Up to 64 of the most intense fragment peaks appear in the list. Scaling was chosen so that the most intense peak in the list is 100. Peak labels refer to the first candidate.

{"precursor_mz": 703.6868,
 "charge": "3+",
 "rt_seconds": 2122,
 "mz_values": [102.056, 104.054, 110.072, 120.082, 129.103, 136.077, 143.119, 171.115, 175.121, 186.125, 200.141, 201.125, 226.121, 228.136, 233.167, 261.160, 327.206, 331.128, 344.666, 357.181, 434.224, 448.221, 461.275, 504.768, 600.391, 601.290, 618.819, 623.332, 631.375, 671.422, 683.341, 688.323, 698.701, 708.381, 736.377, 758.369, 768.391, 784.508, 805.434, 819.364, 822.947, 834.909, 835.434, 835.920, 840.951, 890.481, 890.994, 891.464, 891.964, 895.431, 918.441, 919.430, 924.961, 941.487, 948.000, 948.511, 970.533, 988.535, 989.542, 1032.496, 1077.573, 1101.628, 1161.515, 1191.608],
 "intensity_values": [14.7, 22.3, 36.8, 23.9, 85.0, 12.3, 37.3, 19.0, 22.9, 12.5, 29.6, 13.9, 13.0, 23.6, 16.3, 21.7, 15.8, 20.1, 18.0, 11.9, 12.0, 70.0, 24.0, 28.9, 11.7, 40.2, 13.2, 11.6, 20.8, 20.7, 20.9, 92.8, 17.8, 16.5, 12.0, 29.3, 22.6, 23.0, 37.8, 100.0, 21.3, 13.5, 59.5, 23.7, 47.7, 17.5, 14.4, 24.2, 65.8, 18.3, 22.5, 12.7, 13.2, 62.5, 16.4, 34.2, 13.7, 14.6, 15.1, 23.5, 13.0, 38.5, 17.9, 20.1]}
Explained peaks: imm. E (102.06); imm. M (104.05); imm. H (110.07); imm. F (120.08); y(1) (175.12); b(3)-H2O^2 (186.13); a(2) (233.17); b(2) (261.16); y(6)^2 (344.67); internal-LEN (357.18); y(5) (601.29); y(6) (688.32); a(6) (708.38); b(6) (736.38); y(7) (819.36); b(7) (835.43); y(8) (918.44); y(16)^2 (924.96); b(8) (948.51); y(9) (1032.50); b(9) (1077.57); y(10) (1161.52); b(10) (1191.61)
Putative peptide: LFKDMTVLENVMSGMHTR
Probability correct: 99%
Other possibilities: none found
PTMs: none | Molecular formula: C90H149N25O27S3 | Calculated mass: 2108.0217 Da | Precursor mass error: +8.0 ppm | Intensity explained: 39% | From protein: ABC transporter (DEACI_1617, A0A8S0WN26) | Residues: 89-106 | Organism: Acididesulfobacillus acetoxydans | Residues the ladder does not order: L1-F2, K3-T6, G14-T17
Another precursor seems to contribute: GLSGKDAEHILDEIGITVNK/3 at m/z 703.71, with b(2) (171.12); y(4) (461.28); b(8) (758.37); b(9) (895.43); y(9) (988.54)

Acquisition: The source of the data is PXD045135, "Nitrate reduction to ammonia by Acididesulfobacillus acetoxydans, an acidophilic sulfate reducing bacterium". This sample is of Acididesulfobacillus acetoxydans origin. Enzyme: trypsin. Acquisition details: instrument Orbitrap Exploris 480, fragmentation HCD.